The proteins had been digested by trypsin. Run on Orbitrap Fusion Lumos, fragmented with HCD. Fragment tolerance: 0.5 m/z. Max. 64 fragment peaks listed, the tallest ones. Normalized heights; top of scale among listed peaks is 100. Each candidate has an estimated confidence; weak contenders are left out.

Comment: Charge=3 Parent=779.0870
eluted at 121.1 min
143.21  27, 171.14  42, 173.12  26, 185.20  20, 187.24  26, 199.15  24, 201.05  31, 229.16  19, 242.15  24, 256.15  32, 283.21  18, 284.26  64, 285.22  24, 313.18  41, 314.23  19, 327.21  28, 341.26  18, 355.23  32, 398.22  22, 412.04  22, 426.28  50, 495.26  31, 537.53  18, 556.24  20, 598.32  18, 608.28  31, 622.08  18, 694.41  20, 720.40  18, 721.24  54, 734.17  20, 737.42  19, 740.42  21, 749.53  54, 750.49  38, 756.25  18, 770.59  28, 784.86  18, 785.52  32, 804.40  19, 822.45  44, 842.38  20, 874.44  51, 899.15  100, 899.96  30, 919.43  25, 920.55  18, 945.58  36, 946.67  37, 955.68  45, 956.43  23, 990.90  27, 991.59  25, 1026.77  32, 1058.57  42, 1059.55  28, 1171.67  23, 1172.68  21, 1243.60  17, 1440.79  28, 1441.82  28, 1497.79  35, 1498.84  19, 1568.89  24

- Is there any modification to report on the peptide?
  Yes, it bears N-ethylmaleimide on C7.

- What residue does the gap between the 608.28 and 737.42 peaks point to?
  That is a gap of 129.14, so it matches glutamate (E) (residue mass 129.04).

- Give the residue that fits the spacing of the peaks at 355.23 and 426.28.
  Gap 71.05: alanine (A), residue mass 71.04.

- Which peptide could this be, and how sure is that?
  {"GLIAAIC[Nethylmaleimide]AGPTALLAHEIGFGSK": "almost certain"}

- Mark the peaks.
  143.21	a2
171.14	b2
256.15	a3
284.26	b3
327.21	a4
355.23	b4
426.28	b5
495.26	y5
608.28	y6
622.08	y12(2+)
720.40	y7-17
721.24	y14(2+)
737.42	y7
740.42	y15-18(2+)
749.53	y15(2+)
784.86	y16(2+)
874.44	y8
899.15	y17(2+)
945.58	y9
955.68	y18(2+)
990.90	y19(2+)
1026.77	y20(2+)
1058.57	y10
1059.55	y10 iso1
1171.67	y11
1172.68	y11 iso1
1440.79	y14
1441.82	y14 iso1
1497.79	y15
1498.84	y15 iso1
1568.89	y16

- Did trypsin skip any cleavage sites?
  No, none.

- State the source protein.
  Parkinson disease protein 7 (PARK7, Q99497, Homo sapiens), residues 100 to 122.

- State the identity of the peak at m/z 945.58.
  Identity of m/z 945.58: y9 - the last 9 residues (AHEIGFGSK), charge 1+.

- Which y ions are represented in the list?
  y5, y6, y7, y8, y9, y10, y11, y12, y14, y15, y16, y17, y18, y19 and y20.